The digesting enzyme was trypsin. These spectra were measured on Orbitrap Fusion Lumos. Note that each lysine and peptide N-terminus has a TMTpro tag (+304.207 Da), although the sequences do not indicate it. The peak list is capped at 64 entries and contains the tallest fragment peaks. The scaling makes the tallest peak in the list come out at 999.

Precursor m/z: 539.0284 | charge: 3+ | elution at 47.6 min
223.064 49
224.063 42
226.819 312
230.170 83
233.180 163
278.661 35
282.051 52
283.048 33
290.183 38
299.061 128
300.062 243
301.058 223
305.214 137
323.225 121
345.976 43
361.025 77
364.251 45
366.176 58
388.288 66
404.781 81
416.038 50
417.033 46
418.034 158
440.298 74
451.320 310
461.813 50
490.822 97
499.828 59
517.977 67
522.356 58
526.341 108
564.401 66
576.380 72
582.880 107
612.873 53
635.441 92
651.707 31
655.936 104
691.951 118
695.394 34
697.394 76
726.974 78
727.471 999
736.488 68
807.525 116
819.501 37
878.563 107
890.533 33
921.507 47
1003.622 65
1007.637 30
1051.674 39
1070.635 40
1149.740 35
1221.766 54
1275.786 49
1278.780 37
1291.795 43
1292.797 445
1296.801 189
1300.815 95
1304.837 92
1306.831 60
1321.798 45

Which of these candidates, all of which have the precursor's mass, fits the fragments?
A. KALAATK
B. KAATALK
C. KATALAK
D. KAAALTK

B - KAATALK. Matched b and y ions per candidate: 5 for A, 12 for B, 8 for C and 7 for D.

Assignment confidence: 0.99
Assignments:
- 305.214: tag ion
- 404.781: b2++
- 440.298: b3++
- 451.320: y1+
- 490.822: b4++
- 526.341: b5++
- 564.401: y2+
- 582.880: b6++
- 635.441: y3+
- 736.488: y4+
- 807.525: y5+
- 878.563: y6+
- 1051.674: b5+